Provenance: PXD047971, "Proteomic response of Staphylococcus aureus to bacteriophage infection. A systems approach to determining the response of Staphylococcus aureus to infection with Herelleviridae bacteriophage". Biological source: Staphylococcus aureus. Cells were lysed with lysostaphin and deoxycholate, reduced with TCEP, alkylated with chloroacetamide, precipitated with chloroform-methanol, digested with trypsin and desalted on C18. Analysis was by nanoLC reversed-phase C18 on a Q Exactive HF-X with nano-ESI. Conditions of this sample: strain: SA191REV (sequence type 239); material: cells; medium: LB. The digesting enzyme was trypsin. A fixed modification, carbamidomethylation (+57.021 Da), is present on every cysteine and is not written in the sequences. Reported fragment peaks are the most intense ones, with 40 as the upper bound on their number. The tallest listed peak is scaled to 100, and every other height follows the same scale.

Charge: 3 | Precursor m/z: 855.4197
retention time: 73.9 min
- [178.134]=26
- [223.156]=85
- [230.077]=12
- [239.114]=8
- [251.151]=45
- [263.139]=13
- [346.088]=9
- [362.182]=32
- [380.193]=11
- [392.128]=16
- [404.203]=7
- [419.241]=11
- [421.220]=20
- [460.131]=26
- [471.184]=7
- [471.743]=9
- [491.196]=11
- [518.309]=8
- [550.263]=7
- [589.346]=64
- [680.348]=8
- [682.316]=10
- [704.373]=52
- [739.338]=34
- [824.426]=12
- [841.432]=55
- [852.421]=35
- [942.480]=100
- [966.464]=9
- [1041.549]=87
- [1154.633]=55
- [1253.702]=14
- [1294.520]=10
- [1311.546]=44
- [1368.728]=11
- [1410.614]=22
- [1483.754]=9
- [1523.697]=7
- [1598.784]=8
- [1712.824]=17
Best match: HIESTNGINDDDVIVTHDAVRPF (0.99)
PTMs: none; Chemical formula: C110H170N32O39; Calculated mass: 2563.2303 Da; Precursor error: +2.7 ppm; Bonds covered: 18 of 22; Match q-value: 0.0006; Protein's organism: Staphylococcus aureus; Precursor neutral mass: 2563.237 Da; Specificity: one end was not made by the enzyme; Stretches of unproven order: H1-I2, S4-N6, P22-F23
Assigned peaks: y2 = 263.14; y3 = 419.24; y4 = 518.31; y5 = 589.35; y6 = 704.37; y7 = 841.43; y7^2 = 421.22; y8 = 942.48; y8^2 = 471.74; y9 = 1041.55; y10 = 1154.63; y11 = 1253.70; y12 = 1368.73; y13 = 1483.75; y14 = 1598.78; y15 = 1712.82; b2 = 251.15; b3 = 380.19; b6 = 682.32; b7 = 739.34; b8 = 852.42; b9 = 966.46; b12 = 1311.55; b13 = 1410.61; b14 = 1523.70; b3-18 = 362.18; b5-18 = 550.26; b12-17 = 1294.52; a2 = 223.16; a8 = 824.43; internal ND = 230.08; internal TH = 239.11; internal DDD = 346.09; internal NDDD = 460.13